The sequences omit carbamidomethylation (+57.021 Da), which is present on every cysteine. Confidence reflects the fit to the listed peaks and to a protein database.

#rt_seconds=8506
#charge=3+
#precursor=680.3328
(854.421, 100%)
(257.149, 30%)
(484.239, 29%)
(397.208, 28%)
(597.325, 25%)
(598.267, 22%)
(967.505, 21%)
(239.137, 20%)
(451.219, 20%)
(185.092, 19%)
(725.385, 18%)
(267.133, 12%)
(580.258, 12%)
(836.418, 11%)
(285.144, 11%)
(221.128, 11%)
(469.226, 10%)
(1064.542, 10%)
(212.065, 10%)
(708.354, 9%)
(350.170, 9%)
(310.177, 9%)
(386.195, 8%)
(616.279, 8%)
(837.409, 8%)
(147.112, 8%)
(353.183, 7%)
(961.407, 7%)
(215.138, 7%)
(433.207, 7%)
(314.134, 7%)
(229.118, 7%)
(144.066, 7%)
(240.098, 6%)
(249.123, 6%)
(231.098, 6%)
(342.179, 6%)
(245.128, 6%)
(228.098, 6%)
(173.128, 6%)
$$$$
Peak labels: 147.112 y1 +K, 310.177 y2 +Y, 397.208 y3 +S, 484.239 y4 +S, 597.325 y5 +I, 725.385 y6 +Q, 854.421 y7 +E, 967.505 y8 +I, 285.144 b2 +[+42.0106]-EL, 386.195 b3 +T, 616.279 b5 +TE, 708.354 y6-NH3, 836.418 y7-H2O, 837.409 y7-NH3, 1064.542 y9-NH3, 267.133 b2-H2O, 469.226 b4-H2O, 598.267 b5-H2O, 144.066 a1, 257.149 a2, 215.138 internal-LT, 229.118 internal-ID, 231.098 internal-TE, 342.179 internal-NNI, 451.219 internal-ISSY
Sequence: [+42.0106]-ELTTEIDNNIEQISSYK - 85%
Calculated monoisotopic mass: 2037.9742 Da; Precursor mass error: +1.1 ppm; Matched intensity: 76%; Bonds covered: 11 of 16; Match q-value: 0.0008; Organism: Homo sapiens; Residues the ladder does not order: E1-L2, T4-E5, I6-N9

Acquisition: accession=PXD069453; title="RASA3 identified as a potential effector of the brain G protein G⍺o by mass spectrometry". Biological source: Mus musculus. Experimental condition: material: whole brain lysate immunoprecipitate; treatment: anti-Gαo IP, GDP; dose: 100 µM nucleotide; extract: gel plug in-gel tryptic digest. Enzyme used for proteolysis: trypsin. For these measurements the instrument was Q Exactive Plus.